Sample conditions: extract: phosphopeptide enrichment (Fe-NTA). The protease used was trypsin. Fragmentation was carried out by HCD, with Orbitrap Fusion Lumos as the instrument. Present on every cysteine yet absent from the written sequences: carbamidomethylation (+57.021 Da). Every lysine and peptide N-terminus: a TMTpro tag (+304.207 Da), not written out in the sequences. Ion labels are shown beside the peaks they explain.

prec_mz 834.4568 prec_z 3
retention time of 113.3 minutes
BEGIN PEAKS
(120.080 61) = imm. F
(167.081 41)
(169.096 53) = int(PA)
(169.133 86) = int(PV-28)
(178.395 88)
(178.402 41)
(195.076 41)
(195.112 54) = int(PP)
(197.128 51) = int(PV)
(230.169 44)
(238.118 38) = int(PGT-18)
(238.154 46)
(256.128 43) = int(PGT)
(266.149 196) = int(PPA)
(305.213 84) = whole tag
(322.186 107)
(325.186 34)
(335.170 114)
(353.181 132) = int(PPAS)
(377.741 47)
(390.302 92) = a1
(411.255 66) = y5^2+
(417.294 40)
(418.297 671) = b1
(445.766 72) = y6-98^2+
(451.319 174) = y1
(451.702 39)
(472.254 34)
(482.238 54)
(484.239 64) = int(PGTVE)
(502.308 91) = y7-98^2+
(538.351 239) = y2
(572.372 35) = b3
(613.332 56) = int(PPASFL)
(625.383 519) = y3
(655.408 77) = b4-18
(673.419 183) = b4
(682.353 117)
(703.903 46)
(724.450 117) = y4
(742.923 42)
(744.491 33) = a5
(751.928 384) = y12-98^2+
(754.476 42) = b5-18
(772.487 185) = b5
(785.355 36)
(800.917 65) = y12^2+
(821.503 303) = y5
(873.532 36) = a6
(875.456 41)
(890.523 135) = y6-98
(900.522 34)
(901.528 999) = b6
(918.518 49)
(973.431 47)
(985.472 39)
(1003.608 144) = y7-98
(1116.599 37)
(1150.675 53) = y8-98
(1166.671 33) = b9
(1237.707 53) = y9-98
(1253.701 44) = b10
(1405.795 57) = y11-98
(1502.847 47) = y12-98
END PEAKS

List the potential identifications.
{"LPGTVEPPASFLS(ph)PVSSK": 0.99}

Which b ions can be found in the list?
b1, b3, b4, b5, b6, b9 and b10.

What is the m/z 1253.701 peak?
Peak at m/z 1253.701, assigned b10: the first 10 residues (LPGTVEPPAS), charge 1+.

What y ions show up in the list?
y1, y2, y3, y4, y5 and y12.

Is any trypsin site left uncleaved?
There are none.